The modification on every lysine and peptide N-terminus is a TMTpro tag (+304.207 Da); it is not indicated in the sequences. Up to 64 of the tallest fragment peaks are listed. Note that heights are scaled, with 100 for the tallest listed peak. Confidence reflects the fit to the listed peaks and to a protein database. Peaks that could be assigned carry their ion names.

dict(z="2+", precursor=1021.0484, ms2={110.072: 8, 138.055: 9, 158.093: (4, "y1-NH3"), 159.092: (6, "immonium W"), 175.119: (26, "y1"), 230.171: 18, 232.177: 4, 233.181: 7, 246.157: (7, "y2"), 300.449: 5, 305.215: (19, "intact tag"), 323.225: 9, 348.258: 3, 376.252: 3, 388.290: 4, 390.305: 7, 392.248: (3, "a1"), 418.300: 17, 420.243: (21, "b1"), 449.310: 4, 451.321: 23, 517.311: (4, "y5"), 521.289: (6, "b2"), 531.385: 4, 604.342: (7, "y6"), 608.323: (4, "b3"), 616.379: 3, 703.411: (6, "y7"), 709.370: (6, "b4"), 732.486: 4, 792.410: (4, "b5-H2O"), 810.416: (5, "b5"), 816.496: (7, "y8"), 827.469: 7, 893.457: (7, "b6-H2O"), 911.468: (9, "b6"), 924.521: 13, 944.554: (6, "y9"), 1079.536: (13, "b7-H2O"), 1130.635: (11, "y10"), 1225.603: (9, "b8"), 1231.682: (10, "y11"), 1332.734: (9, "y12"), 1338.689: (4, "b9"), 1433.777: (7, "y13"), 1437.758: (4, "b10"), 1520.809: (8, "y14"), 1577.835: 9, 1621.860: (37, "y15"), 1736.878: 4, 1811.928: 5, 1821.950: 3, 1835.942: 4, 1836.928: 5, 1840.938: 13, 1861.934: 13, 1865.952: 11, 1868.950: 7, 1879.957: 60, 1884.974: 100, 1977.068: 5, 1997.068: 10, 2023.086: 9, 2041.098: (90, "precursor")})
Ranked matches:
#1 DTSTTTWQIVSATVAR (0.99)
Calculated mass: 2040.0812 Da

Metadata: Taxon: Homo sapiens. Digestion enzyme: trypsin. The spectra were recorded on Q Exactive HF-X. Where isotope peaks gave a fragment's charge, it was converted to its singly charged m/z.